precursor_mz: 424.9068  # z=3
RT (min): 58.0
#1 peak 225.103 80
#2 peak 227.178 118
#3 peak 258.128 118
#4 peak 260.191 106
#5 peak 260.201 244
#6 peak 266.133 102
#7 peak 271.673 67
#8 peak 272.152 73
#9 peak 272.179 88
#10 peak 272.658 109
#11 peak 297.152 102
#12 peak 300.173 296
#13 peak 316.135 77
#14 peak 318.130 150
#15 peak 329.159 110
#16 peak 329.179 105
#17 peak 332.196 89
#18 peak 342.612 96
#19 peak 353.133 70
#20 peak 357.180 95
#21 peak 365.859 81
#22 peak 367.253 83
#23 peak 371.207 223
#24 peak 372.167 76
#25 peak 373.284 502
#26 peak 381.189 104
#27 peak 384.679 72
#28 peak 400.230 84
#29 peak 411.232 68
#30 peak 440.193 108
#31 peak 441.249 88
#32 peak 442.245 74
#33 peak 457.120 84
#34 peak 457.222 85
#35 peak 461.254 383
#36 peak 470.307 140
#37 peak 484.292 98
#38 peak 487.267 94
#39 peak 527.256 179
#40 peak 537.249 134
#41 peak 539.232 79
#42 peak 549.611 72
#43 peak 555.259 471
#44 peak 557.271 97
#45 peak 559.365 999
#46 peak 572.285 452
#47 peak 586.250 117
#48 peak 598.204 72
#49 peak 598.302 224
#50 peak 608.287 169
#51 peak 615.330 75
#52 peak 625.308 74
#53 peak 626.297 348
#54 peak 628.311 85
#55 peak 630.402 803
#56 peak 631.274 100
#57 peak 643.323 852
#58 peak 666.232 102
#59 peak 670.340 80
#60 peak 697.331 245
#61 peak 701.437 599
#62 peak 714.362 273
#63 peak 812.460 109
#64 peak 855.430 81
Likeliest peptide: KEWQAAWLLK (99%)
Calculated monoisotopic mass: 1271.7026 Da; Error: -3.2 ppm; Intensity explained: 60%; Cleavages seen: 5 of 9; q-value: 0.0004; Taxon: Homo sapiens; Order not shown by the fragments: K1-Q4, L9-K10
Peak labels: {"227.178": "internal LL", "260.201": "y2", "271.673": "y4-NH3²⁺", "272.179": "internal WL-CO", "300.173": "internal WL", "371.207": "internal AWL", "373.284": "y3", "442.245": "internal AAWL", "457.222": "internal WQAA", "484.292": "internal AWLL", "555.259": "b4-NH3", "559.365": "y4", "572.285": "b4", "615.330": "a5", "625.308": "b5-H2O", "626.297": "b5-NH3", "630.402": "y5", "643.323": "b5", "697.331": "b6-NH3", "701.437": "y6", "714.362": "b6"}

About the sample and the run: The sample comes from Homo sapiens. The sample: material: cerebral cortex; clinical group: chronic traumatic encephalopathy; extract: sarkosyl-insoluble fraction. Enzymatic digestion was performed using trypsin. Data acquired on timsTOF Pro.